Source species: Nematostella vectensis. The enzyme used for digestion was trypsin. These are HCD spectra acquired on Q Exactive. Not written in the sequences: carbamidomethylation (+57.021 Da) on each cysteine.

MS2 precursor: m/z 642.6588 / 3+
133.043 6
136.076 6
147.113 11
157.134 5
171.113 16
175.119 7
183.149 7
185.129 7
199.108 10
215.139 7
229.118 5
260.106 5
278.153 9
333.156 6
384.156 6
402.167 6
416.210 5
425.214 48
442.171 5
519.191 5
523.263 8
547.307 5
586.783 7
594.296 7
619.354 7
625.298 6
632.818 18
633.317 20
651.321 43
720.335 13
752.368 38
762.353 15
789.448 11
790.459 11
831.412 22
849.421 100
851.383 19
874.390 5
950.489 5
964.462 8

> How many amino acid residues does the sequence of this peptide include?
17 residues.

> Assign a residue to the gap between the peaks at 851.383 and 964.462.
A gap of 113.079 fits leucine or isoleucine (L/I), residue mass 113.084.

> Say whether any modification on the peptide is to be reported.
No, nothing to report.

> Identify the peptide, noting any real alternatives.
LAMQEFMLLPTGASNFR, probability 99%

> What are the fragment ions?
mz,ion
157.134,a2
171.113,int(PT-CO)
175.119,y1
185.129,b2
199.108,int(PT)
260.106,int(MQ)
416.210,y8-H2O^2
425.214,y8^2
523.263,y4
594.296,y5
651.321,y6
720.335,b6
752.368,y7
831.412,y8-H2O
849.421,y8
851.383,b7
964.462,b8

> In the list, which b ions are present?
b2, b6, b7 and b8.

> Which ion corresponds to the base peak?
At m/z 849.421: y8, corresponding to the last 8 residues (PTGASNFR), charge 1+.